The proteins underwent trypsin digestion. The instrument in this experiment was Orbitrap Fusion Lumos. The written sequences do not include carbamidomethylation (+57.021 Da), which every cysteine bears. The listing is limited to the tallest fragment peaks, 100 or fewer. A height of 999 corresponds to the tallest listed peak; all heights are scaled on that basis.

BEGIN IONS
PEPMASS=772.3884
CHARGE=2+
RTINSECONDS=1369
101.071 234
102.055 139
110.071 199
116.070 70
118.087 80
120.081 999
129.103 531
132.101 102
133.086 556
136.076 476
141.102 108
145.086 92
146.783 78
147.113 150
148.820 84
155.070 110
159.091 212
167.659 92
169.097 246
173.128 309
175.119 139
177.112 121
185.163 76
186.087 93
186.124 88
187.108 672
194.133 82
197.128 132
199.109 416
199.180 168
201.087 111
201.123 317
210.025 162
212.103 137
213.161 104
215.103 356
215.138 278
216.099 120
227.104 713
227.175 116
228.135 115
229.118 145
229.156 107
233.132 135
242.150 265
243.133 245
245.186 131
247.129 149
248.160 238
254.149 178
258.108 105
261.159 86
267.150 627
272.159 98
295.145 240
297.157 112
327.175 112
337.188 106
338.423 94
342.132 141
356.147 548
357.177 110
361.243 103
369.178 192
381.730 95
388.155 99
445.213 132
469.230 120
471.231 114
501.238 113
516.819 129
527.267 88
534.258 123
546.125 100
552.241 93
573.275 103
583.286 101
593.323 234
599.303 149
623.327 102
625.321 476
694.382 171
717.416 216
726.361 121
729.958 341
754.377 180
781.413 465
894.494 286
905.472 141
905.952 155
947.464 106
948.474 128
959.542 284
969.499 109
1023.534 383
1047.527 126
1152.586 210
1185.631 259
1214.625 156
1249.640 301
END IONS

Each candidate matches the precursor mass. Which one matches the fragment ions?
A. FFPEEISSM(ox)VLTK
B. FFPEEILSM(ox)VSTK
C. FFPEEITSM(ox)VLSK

A, namely FFPEEISSM(ox)VLTK. Count the b and y ions that match: 11 for A, 9 for B and 9 for C.

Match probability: 99%
Fragment ions: 102.055: imm. E | 120.081: imm. F | 129.103: y1-H2O | 147.113: y1 | 248.160: y2 | 267.150: a2 | 295.145: b2 | 356.147: internal PEE | 361.243: y3 | 469.230: internal PEEI | 593.323: y11-CH4SO^2 | 625.321: y11^2 | 694.382: y6 | 717.416: y7-CH4SO | 781.413: y7 | 894.494: y8 | 959.542: y9-CH4SO | 1023.534: y9 | 1152.586: y10 | 1185.631: y11-CH4SO | 1249.640: y11